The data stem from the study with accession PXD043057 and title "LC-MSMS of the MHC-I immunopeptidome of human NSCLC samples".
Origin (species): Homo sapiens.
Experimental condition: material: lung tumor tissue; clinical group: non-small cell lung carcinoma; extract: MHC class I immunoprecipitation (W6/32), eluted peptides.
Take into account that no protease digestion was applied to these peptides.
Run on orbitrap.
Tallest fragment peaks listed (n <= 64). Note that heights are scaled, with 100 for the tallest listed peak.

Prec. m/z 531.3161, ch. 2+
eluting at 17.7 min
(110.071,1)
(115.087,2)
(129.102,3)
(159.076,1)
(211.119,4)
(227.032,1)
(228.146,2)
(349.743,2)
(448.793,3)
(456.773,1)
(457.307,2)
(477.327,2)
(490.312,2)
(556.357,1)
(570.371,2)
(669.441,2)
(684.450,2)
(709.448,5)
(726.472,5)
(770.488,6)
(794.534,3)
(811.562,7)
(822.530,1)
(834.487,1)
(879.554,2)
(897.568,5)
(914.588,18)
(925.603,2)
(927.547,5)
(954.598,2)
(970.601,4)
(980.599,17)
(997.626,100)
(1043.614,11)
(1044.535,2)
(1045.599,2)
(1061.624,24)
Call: ARTLKRLGM[+15.9949]
ID confidence: high
Also possible: nothing close
Theoretical neutral mass: 1060.6175 Da
Mass error: +0.1 ppm
Share of listed intensity explained: 23%
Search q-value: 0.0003
Protein: Lysozyme C (LYZ, P61626)
Protein positions: 27-35
Protein's organism: Homo sapiens
Neutral mass: 1060.618 Da
Order taken from the database: A1-R2, T3-K5, L7-G8
Ions assigned:
(110.071,1) [?]
(115.087,2) [?]
(129.102,3) [?]
(159.076,1) [y2-CH4SO]
(211.119,4) [b2-NH3]
(227.032,1) [?]
(228.146,2) [b2]
(349.743,2) [?]
(448.793,3) [b8 2+]
(456.773,1) [?]
(457.307,2) [?]
(477.327,2) [?]
(490.312,2) [?]
(556.357,1) [y5-CH4SO]
(570.371,2) [b5]
(669.441,2) [y6-CH4SO]
(684.450,2) [?]
(709.448,5) [b6-NH3]
(726.472,5) [b6]
(770.488,6) [y7-CH4SO]
(794.534,3) [?]
(811.562,7) [?]
(822.530,1) [b7-NH3]
(834.487,1) [y7]
(879.554,2) [b8-NH3]
(897.568,5) [?]
(914.588,18) [?]
(925.603,2) [?]
(927.547,5) [?]
(954.598,2) [?]
(970.601,4) [?]
(980.599,17) [?]
(997.626,100) [?]
(1043.614,11) [?]
(1044.535,2) [?]
(1045.599,2) [?]
(1061.624,24) [p]